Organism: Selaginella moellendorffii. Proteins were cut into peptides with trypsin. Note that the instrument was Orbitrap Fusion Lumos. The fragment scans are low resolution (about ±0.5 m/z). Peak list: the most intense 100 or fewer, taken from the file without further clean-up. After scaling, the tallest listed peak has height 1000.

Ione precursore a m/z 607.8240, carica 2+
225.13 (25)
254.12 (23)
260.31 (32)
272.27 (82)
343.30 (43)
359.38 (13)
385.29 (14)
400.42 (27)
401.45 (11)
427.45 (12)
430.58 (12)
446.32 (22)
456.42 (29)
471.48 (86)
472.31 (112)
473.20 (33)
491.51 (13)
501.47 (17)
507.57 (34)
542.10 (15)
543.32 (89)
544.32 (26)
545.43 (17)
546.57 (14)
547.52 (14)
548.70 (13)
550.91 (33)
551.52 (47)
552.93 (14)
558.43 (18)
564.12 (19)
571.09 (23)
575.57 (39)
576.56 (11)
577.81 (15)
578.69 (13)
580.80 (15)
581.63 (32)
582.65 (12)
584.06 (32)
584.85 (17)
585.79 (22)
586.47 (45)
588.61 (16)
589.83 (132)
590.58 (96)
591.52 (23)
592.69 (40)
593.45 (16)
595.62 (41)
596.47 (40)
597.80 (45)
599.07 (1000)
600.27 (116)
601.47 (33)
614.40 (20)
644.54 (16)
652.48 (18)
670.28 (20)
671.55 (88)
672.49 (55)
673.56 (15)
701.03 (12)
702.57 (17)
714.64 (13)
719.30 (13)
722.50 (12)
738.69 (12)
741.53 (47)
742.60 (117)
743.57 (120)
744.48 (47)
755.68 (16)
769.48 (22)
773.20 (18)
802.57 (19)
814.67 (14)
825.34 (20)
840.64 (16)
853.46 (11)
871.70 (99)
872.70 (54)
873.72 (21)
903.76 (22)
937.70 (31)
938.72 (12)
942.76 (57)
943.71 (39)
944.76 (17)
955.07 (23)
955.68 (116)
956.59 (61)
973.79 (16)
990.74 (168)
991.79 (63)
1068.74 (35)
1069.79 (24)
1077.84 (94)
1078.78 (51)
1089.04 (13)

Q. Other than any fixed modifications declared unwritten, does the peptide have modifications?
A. No modification to report.

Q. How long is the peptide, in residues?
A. The peptide is 12 residues long.

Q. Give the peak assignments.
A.
260.31	y2 +LK
446.32	y4 +AD
903.76	y9
990.74	y10 +S
1077.84	y11 +S
225.13	b2 +HS
769.48	b8
955.68	b10 +AD
1068.74	b11 +L
937.70	b10-H2O
472.31	a5
741.53	a8
599.07	precursor-H2O^2
938.72	b10-H2O iso1
956.59	b10 iso1
991.79	y10 iso1
1069.79	b11 iso1
1078.78	y11 iso1

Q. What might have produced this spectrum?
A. HSSTSAVVADLK 99%

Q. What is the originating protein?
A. Agglutinin domain-containing protein (SELMODRAFT_445469, D8SIW4), residues 75 to 86; the same sequence is also encoded elsewhere (other genes: 1).

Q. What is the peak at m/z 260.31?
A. You are looking at y2 at m/z 260.31, which corresponds to the last 2 residues (LK), charge 1+.

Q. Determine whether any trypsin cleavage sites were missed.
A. Missed sites: 0.